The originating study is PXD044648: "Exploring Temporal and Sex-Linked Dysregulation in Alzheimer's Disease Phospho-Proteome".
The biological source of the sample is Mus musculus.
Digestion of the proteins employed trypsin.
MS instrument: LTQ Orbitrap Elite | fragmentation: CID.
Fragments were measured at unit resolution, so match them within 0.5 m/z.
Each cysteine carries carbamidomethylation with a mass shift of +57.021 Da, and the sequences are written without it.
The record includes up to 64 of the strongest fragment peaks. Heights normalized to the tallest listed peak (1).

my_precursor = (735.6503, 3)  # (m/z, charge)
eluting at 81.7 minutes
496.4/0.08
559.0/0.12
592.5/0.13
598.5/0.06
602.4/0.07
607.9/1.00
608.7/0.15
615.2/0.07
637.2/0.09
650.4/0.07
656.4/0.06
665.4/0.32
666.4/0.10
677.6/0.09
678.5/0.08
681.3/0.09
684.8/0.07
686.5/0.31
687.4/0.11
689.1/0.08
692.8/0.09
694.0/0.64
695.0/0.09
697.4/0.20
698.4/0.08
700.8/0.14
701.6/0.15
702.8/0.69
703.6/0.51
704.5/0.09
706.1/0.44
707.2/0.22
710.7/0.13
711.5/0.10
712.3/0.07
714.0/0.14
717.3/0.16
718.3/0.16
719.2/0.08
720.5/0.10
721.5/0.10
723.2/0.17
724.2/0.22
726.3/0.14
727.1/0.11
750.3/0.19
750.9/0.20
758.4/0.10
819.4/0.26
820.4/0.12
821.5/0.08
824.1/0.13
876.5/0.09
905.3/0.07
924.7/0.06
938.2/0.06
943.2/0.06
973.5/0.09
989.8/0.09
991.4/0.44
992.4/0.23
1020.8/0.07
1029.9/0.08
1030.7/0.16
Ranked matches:
#1 KDEDAFLGDPDT(ph)DPDSFLK [0.98]
Elemental formula: C93H138N21O39P
Theoretical neutral mass: 2203.9198 Da
Error: +4.2 ppm
Intensity explained: 47%
Backbone bonds with an ion: 7 of 18
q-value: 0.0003
Organism: Mus musculus
Precursor neutral mass: 2203.929 Da
Ions assigned:
496.4: b9++
559.0: b5 or y9++
602.4: b11++
607.9: y10++
665.4: y11++
692.8: b12++
694.0: y12++
702.8: parent-H3PO4+++
706.1: y6 or b6
750.3: b13++ or y13++
819.4: b7
820.4: b7 M+1
824.1: y14++
924.7: b17-H3PO4++
973.5: b17++
991.4: b9
992.4: b9 M+1
1020.8: b18-H2O++